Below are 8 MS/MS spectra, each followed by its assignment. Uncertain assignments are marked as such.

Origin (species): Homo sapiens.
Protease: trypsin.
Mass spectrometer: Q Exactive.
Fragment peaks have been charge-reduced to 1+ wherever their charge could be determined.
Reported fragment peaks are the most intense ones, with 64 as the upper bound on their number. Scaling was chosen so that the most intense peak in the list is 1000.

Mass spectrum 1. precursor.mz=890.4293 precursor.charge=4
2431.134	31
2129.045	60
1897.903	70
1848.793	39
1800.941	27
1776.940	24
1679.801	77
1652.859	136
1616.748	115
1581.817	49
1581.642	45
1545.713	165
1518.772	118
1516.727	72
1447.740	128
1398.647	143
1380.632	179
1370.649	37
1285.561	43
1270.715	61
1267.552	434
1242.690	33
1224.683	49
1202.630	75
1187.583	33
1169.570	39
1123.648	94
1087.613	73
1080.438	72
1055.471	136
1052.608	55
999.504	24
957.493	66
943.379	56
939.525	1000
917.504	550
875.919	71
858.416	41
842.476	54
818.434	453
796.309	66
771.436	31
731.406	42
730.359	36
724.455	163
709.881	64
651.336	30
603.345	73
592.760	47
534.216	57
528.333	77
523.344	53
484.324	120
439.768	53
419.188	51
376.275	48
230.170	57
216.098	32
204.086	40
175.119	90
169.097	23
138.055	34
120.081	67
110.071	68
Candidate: (+229.16)-S(+79.97)ESLQQNLLHGYAFSQDEN(+0.98)GIVSQSEVIR
Conf.: 0.85
Labelled peaks:
2431.134	31 "b20-H3PO4+"
2129.045	60 "?"
1897.903	70 "b14+"
1848.793	39 "?"
1800.941	27 "?"
1776.940	24 "?"
1679.801	77 "b12+"
1652.859	136 "b13-H3PO4+"
1616.748	115 "?"
1581.817	49 "b12-H3PO4+"
1581.642	45 "?"
1545.713	165 "?"
1518.772	118 "?"
1516.727	72 "b11+"
1447.740	128 "?"
1398.647	143 "?"
1380.632	179 "?"
1370.649	37 "?"
1285.561	43 "?"
1270.715	61 "?"
1267.552	434 "?"
1242.690	33 "?"
1224.683	49 "b9-H3PO4+"
1202.630	75 "y11+"
1187.583	33 "?"
1169.570	39 "?"
1123.648	94 "?"
1087.613	73 "y10+"
1080.438	72 "?"
1055.471	136 "?"
1052.608	55 "?"
999.504	24 "?"
957.493	66 "?"
943.379	56 "?"
939.525	1000 "?"
917.504	550 "y8+"
875.919	71 "b13++"
858.416	41 "?"
842.476	54 "?"
818.434	453 "y7+"
796.309	66 "?"
771.436	31 "?"
731.406	42 "y6+"
730.359	36 "b10++"
724.455	163 "?"
709.881	64 "b11-H3PO4++"
651.336	30 "?"
603.345	73 "y5+"
592.760	47 "?"
534.216	57 "?"
528.333	77 "?"
523.344	53 "?"
484.324	120 "?"
439.768	53 "?"
419.188	51 "?"
376.275	48 "?"
230.170	57 "whole tag"
216.098	32 "?"
204.086	40 "?"
175.119	90 "y1+"
169.097	23 "?"
138.055	34 "?"
120.081	67 "immonium F"
110.071	68 "immonium H"

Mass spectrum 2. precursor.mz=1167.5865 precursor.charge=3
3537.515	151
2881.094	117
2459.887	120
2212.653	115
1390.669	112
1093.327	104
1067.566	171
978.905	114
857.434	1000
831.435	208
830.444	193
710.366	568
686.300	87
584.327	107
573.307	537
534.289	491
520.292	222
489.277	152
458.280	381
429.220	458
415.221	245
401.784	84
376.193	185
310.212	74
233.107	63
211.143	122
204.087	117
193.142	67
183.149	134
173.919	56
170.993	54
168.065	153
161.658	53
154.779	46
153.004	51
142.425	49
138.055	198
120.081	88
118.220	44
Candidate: (+229.16)-LN(+0.98)DHFPLVVWQTGSGTQTNMNVNEVISNR
Conf.: 0.90
Labelled peaks:
3537.515	151 "?"
2881.094	117 "?"
2459.887	120 "?"
2212.653	115 "?"
1390.669	112 "y12+"
1093.327	104 "?"
1067.566	171 "b7+"
978.905	114 "?"
857.434	1000 "b5+"
831.435	208 "y7+"
830.444	193 "?"
710.366	568 "b4+"
686.300	87 "?"
584.327	107 "?"
573.307	537 "b3+"
534.289	491 "b7++"
520.292	222 "?"
489.277	152 "y4+"
458.280	381 "b2+"
429.220	458 "b5++"
415.221	245 "?"
401.784	84 "?"
376.193	185 "y3+"
310.212	74 "internal PLV"
233.107	63 "?"
211.143	122 "internal PL"
204.087	117 "?"
193.142	67 "?"
183.149	134 "internal PL-CO"
173.919	56 "?"
170.993	54 "?"
168.065	153 "?"
161.658	53 "?"
154.779	46 "?"
153.004	51 "?"
142.425	49 "?"
138.055	198 "?"
120.081	88 "immonium F"
118.220	44 "?"

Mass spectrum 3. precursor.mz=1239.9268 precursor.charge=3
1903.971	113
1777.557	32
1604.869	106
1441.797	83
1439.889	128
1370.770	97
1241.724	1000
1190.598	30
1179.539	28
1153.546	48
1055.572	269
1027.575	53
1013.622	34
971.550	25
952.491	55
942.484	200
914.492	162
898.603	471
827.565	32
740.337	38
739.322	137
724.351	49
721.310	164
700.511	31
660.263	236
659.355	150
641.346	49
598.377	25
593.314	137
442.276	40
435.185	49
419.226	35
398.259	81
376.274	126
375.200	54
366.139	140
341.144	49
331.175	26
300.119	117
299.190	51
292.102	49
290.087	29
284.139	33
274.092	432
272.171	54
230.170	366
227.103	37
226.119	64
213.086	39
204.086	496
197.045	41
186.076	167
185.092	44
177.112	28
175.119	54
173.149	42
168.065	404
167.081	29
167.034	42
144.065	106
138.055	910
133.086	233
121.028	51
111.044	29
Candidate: (+229.16)-S(+79.97)VSSSPWLPQDGFDPSDYAEPMDAVVK(+229.16)PR with an M+2 precursor
Conf.: 0.65
Competing matches: (+229.16)-SVSSS(+79.97)PWLPQDGFDPSDYAEPMDAVVK(+229.16)PR with an M+2 precursor (0.20); (+229.16)-SVS(+79.97)SSPWLPQDGFDPSDYAEPMDAVVK(+229.16)PR with an M+2 precursor (0.05); (+229.16)-SVSS(+79.97)SPWLPQDGFDPSDYAEPMDAVVK(+229.16)PR with an M+2 precursor (0.05)
The fragments leave the site open.
Labelled peaks for the first candidate:
1903.971	113 "y15+"
1777.557	32 "?"
1604.869	106 "y12+"
1441.797	83 "y11+"
1439.889	128 "?"
1370.770	97 "y10+"
1241.724	1000 "y9+"
1190.598	30 "?"
1179.539	28 "?"
1153.546	48 "b8+"
1055.572	269 "b8-H3PO4+"
1027.575	53 "?"
1013.622	34 "y7+"
971.550	25 "?"
952.491	55 "y15++"
942.484	200 "b7-H3PO4+"
914.492	162 "?"
898.603	471 "y6+"
827.565	32 "y5+"
740.337	38 "?"
739.322	137 "b5-H2O+"
724.351	49 "?"
721.310	164 "?"
700.511	31 "?"
660.263	236 "internal PQDGFD"
659.355	150 "b5-H3PO4+"
641.346	49 "?"
598.377	25 "?"
593.314	137 "?"
442.276	40 "?"
435.185	49 "?"
419.226	35 "?"
398.259	81 "b2-H3PO4+"
376.274	126 "?"
375.200	54 "?"
366.139	140 "?"
341.144	49 "internal PQD"
331.175	26 "?"
300.119	117 "internal DPS"
299.190	51 "?"
292.102	49 "?"
290.087	29 "?"
284.139	33 "?"
274.092	432 "?"
272.171	54 "y2+"
230.170	366 "whole tag"
227.103	37 "?"
226.119	64 "?"
213.086	39 "?"
204.086	496 "?"
197.045	41 "?"
186.076	167 "?"
185.092	44 "?"
177.112	28 "?"
175.119	54 "y1+"
173.149	42 "?"
168.065	404 "?"
167.081	29 "?"
167.034	42 "?"
144.065	106 "?"
138.055	910 "?"
133.086	233 "?"
121.028	51 "?"
111.044	29 "?"

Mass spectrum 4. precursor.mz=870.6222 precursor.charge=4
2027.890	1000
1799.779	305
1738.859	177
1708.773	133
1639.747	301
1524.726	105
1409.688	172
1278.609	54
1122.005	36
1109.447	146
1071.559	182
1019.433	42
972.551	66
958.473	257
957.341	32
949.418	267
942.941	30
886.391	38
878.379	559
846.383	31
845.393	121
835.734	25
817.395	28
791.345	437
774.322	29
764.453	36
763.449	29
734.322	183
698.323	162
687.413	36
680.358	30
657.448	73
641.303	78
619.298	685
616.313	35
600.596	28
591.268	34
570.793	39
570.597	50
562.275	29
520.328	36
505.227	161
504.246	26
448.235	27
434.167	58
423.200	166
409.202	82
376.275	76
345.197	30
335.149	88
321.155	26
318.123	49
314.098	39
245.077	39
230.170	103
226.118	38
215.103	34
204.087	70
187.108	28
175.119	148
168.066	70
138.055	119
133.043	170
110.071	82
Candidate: (+229.16)-C(+57.02)NHGFILSHNNDC(+57.02)IDVDEC(+57.02)ASGN(+0.98)GNLC(+57.02)R with an M+1 precursor
Conf.: 0.90
Labelled peaks:
2027.890	1000 "?"
1799.779	305 "?"
1738.859	177 "?"
1708.773	133 "?"
1639.747	301 "?"
1524.726	105 "?"
1409.688	172 "b10+"
1278.609	54 "?"
1122.005	36 "?"
1109.447	146 "y10+"
1071.559	182 "b7+"
1019.433	42 "?"
972.551	66 "?"
958.473	257 "b6+"
957.341	32 "?"
949.418	267 "y9+"
942.941	30 "?"
886.391	38 "?"
878.379	559 "y8+"
846.383	31 "?"
845.393	121 "b5+"
835.734	25 "?"
817.395	28 "a5+"
791.345	437 "y7+"
774.322	29 "y7-NH3+"
764.453	36 "?"
763.449	29 "?"
734.322	183 "y6+"
698.323	162 "b4+"
687.413	36 "?"
680.358	30 "?"
657.448	73 "?"
641.303	78 "b3+"
619.298	685 "y5+"
616.313	35 "?"
600.596	28 "?"
591.268	34 "?"
570.793	39 "b8-H2O++"
570.597	50 "?"
562.275	29 "y4+"
520.328	36 "?"
505.227	161 "?"
504.246	26 "b2+"
448.235	27 "y3+"
434.167	58 "?"
423.200	166 "b5++"
409.202	82 "?"
376.275	76 "?"
345.197	30 "?"
335.149	88 "y2+"
321.155	26 "b3++"
318.123	49 "y2-NH3+"
314.098	39 "?"
245.077	39 "internal DE"
230.170	103 "whole tag"
226.118	38 "?"
215.103	34 "internal DV"
204.087	70 "?"
187.108	28 "internal DV-CO"
175.119	148 "y1+"
168.066	70 "?"
138.055	119 "?"
133.043	170 "immonium C(cam)"
110.071	82 "immonium H"

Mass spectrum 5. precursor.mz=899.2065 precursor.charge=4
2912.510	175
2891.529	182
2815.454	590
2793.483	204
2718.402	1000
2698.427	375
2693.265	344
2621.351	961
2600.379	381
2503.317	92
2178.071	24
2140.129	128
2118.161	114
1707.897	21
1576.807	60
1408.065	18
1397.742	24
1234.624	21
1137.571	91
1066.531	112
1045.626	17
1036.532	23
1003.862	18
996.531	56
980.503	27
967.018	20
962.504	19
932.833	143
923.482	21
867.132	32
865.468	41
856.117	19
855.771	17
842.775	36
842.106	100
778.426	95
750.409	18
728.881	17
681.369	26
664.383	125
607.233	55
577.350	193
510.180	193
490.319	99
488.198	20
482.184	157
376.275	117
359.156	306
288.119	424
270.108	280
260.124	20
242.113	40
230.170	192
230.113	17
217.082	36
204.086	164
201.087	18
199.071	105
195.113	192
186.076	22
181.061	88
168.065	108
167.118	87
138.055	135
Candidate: (+229.16)-AEPPPPPPPES(+79.97)APSK(+229.16)PAASIASGGSNSSNK(+229.16)
Conf.: 0.75
Competing matches: (+229.16)-AEPPPPPPPESAPS(+79.97)K(+229.16)PAASIASGGSNSSNK(+229.16) (0.10)
The fragments leave the site open.
Labelled peaks for the first candidate:
2912.510	175 "?"
2891.529	182 "?"
2815.454	590 "?"
2793.483	204 "?"
2718.402	1000 "?"
2698.427	375 "?"
2693.265	344 "?"
2621.351	961 "?"
2600.379	381 "?"
2503.317	92 "?"
2178.071	24 "?"
2140.129	128 "?"
2118.161	114 "y18+"
1707.897	21 "?"
1576.807	60 "y15+"
1408.065	18 "?"
1397.742	24 "?"
1234.624	21 "?"
1137.571	91 "y10+"
1066.531	112 "y9+"
1045.626	17 "?"
1036.532	23 "?"
1003.862	18 "?"
996.531	56 "?"
980.503	27 "?"
967.018	20 "?"
962.504	19 "?"
932.833	143 "?"
923.482	21 "?"
867.132	32 "?"
865.468	41 "?"
856.117	19 "?"
855.771	17 "?"
842.775	36 "?"
842.106	100 "?"
778.426	95 "y5+"
750.409	18 "?"
728.881	17 "?"
681.369	26 "?"
664.383	125 "y4+"
607.233	55 "?"
577.350	193 "y3+"
510.180	193 "?"
490.319	99 "y2+"
488.198	20 "?"
482.184	157 "?"
376.275	117 "y1+"
359.156	306 "?"
288.119	424 "?"
270.108	280 "?"
260.124	20 "?"
242.113	40 "?"
230.170	192 "whole tag"
230.113	17 "internal AAS"
217.082	36 "?"
204.086	164 "?"
201.087	18 "?"
199.071	105 "?"
195.113	192 "?"
186.076	22 "?"
181.061	88 "?"
168.065	108 "?"
167.118	87 "?"
138.055	135 "?"

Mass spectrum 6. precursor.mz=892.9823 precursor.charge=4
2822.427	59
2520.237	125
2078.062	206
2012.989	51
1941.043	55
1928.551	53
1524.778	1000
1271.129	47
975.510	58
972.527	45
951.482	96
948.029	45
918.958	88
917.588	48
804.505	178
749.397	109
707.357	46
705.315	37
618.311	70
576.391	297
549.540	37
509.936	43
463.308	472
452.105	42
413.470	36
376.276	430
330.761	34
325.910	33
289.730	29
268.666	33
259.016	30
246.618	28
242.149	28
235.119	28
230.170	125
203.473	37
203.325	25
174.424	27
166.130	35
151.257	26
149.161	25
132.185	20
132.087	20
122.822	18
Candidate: (+229.16)-IC(+57.02)DFEN(+0.98)ASK(+229.16)PQSIQESTGSIIEVLSK(+229.16)
Conf.: 0.80
Labelled peaks:
2822.427	59 "?"
2520.237	125 "?"
2078.062	206 "b14+"
2012.989	51 "?"
1941.043	55 "?"
1928.551	53 "?"
1524.778	1000 "b9+"
1271.129	47 "?"
975.510	58 "b13++"
972.527	45 "?"
951.482	96 "?"
948.029	45 "?"
918.958	88 "b12++"
917.588	48 "y6+"
804.505	178 "y5+"
749.397	109 "?"
707.357	46 "?"
705.315	37 "?"
618.311	70 "b3+"
576.391	297 "y3+"
549.540	37 "?"
509.936	43 "?"
463.308	472 "y2+"
452.105	42 "?"
413.470	36 "?"
376.276	430 "y1+"
330.761	34 "?"
325.910	33 "?"
289.730	29 "?"
268.666	33 "?"
259.016	30 "?"
246.618	28 "?"
242.149	28 "internal IQ"
235.119	28 "?"
230.170	125 "whole tag"
203.473	37 "?"
203.325	25 "?"
174.424	27 "?"
166.130	35 "?"
151.257	26 "?"
149.161	25 "?"
132.185	20 "?"
132.087	20 "?"
122.822	18 "?"

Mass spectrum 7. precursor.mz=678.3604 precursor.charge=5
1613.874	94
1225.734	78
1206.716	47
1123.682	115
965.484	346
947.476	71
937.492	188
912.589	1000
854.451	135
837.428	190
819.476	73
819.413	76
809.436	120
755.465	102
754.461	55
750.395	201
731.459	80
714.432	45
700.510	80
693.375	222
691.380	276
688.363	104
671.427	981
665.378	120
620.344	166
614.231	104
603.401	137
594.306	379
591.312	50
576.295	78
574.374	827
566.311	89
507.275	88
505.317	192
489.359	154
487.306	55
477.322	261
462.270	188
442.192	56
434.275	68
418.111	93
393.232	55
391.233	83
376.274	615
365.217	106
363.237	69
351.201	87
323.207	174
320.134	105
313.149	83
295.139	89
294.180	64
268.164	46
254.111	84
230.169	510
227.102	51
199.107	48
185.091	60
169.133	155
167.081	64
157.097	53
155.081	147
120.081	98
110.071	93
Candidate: (+229.16)-YGGSVGSQPPPVAPEPGPVPSSPSQEPPTK(+229.16) with an M+2 precursor
Conf.: 0.90
Labelled peaks:
1613.874	94 "?"
1225.734	78 "?"
1206.716	47 "?"
1123.682	115 "?"
965.484	346 "b8+"
947.476	71 "b8-H2O+"
937.492	188 "a8+"
912.589	1000 "?"
854.451	135 "?"
837.428	190 "b7+"
819.476	73 "?"
819.413	76 "b7-H2O+"
809.436	120 "a7+"
755.465	102 "?"
754.461	55 "?"
750.395	201 "b6+"
731.459	80 "?"
714.432	45 "?"
700.510	80 "?"
693.375	222 "b5+"
691.380	276 "?"
688.363	104 "?"
671.427	981 "y4+"
665.378	120 "a5+"
620.344	166 "?"
614.231	104 "?"
603.401	137 "?"
594.306	379 "b4+"
591.312	50 "internal PPVAPE"
576.295	78 "b4-H2O+"
574.374	827 "y3+"
566.311	89 "a4+"
507.275	88 "b3+"
505.317	192 "?"
489.359	154 "?"
487.306	55 "?"
477.322	261 "y2+"
462.270	188 "internal PPPVA"
442.192	56 "internal PSQE"
434.275	68 "?"
418.111	93 "?"
393.232	55 "b1+"
391.233	83 "internal PPPV"
376.274	615 "y1+"
365.217	106 "internal PPVA"
363.237	69 "?"
351.201	87 "internal PGPV"
323.207	174 "?"
320.134	105 "?"
313.149	83 "internal SQP"
295.139	89 "internal SQP-H2O"
294.180	64 "internal PPV"
268.164	46 "internal PVA"
254.111	84 "?"
230.169	510 "whole tag"
227.102	51 "internal PE"
199.107	48 "internal PT"
185.091	60 "internal PS"
169.133	155 "?"
167.081	64 "internal PS-H2O"
157.097	53 "internal VG"
155.081	147 "internal PG"
120.081	98 "?"
110.071	93 "?"

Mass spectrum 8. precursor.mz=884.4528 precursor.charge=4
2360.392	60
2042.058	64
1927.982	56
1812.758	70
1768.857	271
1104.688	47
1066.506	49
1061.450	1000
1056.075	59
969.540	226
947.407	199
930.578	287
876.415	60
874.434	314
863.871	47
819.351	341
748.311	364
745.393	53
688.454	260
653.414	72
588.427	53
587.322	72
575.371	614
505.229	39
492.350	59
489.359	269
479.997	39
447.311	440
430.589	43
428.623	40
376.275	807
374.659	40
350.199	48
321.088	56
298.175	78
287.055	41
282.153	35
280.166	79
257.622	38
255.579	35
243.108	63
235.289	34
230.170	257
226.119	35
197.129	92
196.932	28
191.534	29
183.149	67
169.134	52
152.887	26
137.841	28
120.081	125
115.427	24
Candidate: (+229.16)-C(+57.02)DQDAQNPLSAGLQGAC(+57.02)LM(+15.99)ETVELLQAK(+229.16)
Conf.: 0.90
Labelled peaks:
2360.392	60 "?"
2042.058	64 "?"
1927.982	56 "?"
1812.758	70 "?"
1768.857	271 "?"
1104.688	47 "?"
1066.506	49 "?"
1061.450	1000 "b7+"
1056.075	59 "?"
969.540	226 "?"
947.407	199 "b6+"
930.578	287 "y6+"
876.415	60 "?"
874.434	314 "?"
863.871	47 "?"
819.351	341 "b5+"
748.311	364 "b4+"
745.393	53 "?"
688.454	260 "y4+"
653.414	72 "?"
588.427	53 "?"
587.322	72 "?"
575.371	614 "y3+"
505.229	39 "b2+"
492.350	59 "?"
489.359	269 "?"
479.997	39 "?"
447.311	440 "y2+"
430.589	43 "?"
428.623	40 "?"
376.275	807 "y1+"
374.659	40 "?"
350.199	48 "?"
321.088	56 "?"
298.175	78 "internal PLS"
287.055	41 "?"
282.153	35 "?"
280.166	79 "internal PLS-H2O"
257.622	38 "?"
255.579	35 "?"
243.108	63 "internal QN"
235.289	34 "?"
230.170	257 "whole tag"
226.119	35 "?"
197.129	92 "?"
196.932	28 "?"
191.534	29 "?"
183.149	67 "?"
169.134	52 "?"
152.887	26 "?"
137.841	28 "?"
120.081	125 "?"
115.427	24 "?"